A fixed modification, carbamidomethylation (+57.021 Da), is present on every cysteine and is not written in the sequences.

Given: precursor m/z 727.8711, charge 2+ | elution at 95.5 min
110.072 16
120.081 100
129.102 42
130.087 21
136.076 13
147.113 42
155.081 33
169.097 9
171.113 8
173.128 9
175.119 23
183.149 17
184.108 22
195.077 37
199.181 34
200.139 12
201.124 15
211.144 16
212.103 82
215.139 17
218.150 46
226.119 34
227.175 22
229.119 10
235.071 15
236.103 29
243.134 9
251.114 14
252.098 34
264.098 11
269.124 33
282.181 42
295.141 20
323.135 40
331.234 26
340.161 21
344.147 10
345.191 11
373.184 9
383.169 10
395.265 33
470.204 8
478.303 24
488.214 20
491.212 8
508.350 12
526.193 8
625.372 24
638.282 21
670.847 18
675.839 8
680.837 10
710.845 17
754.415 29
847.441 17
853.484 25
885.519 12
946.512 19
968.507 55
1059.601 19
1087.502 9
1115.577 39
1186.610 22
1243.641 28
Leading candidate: NPGAFDVEFFLAK
Probability: 0.99
Modifications: none | Chemical formula: C70H99N15O19 | Theoretical neutral mass: 1453.7242 Da | Error: +2.4 ppm | Explained intensity: 65% | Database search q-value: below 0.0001 | Protein: Uncharacterized protein (MXAN_4211, Q1D4N7) | Location: 428-440 | Species: Myxococcus xanthus
Peak labels: {"Imm-F": 120.081, "y(1)-H2O": 129.102, "y(1)-NH3": 130.087, "y(1)": 147.113, "internal PG": 155.081, "a(2)": 184.108, "b(2)-NH3": 195.077, "y(2)-H2O": 200.139, "y(2)-NH3": 201.124, "b(2)": 212.103, "y(2)": 218.150, "internal PGA": 226.119, "internal VE": 229.119, "b(3)-H2O": 251.114, "b(3)-NH3": 252.098, "b(3)": 269.124, "b(4)-NH3": 323.135, "y(3)": 331.234, "b(4)": 340.161, "internal DVE": 344.147, "b(5)-NH3": 470.204, "y(4)": 478.303, "internal PGAFD": 488.214, "internal FDVE": 491.212, "y(5)": 625.372, "y(12)^2+": 670.847, "y(6)": 754.415, "y(7)": 853.484, "y(8)": 968.507, "y(9)": 1115.577, "y(10)": 1186.610, "y(11)": 1243.641}

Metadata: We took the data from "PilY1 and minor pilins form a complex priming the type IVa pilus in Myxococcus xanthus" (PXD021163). The sample was sourced from Myxococcus xanthus DK 1622. Sample details: strain: DK1622 derivative. The digestion used trypsin. Analysis was carried out on Q Exactive.